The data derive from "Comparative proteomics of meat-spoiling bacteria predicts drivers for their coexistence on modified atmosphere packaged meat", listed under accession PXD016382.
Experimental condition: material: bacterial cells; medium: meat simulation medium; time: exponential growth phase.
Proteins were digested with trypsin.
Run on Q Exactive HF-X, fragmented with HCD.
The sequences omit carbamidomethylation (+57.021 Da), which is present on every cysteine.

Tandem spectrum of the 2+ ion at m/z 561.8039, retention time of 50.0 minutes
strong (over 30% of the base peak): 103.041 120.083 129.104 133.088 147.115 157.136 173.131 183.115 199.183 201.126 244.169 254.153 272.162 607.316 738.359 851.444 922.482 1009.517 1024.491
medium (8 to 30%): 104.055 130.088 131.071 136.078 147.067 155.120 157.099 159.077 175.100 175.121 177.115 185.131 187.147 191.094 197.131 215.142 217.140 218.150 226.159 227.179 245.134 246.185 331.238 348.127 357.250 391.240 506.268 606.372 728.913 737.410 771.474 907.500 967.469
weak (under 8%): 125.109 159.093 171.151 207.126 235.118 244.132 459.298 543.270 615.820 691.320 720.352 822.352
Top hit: LSAIMTDFPK
Est. probability: 0.70
Next best: ISAIMTDFPK (0.25)
The sequence fits with Ile and with Leu.
Ions assigned for the first candidate:
- 738.36: y6
- 254.15: b3-H2O
- 244.17: y2
- 1009.52: y9
- 922.48: y8
- 173.13: a2
- 129.10: y1-H2O
- 183.12: b2-H2O
- 201.13: b2
- 607.32: y5
- 851.44: y7
- 120.08: imm(F)
- 272.16: b3
- 157.14: int AI-CO
- 147.12: y1
- 391.24: y3
- 130.09: y1-NH3
- 185.13: int AI
- 226.16: y2-H2O
- 348.13: int MTD
- 506.27: y4
- 245.13: int IM
- 217.14: int IM-CO
- 159.08: int SA
- 104.06: imm(M)
- 720.35: y6-H2O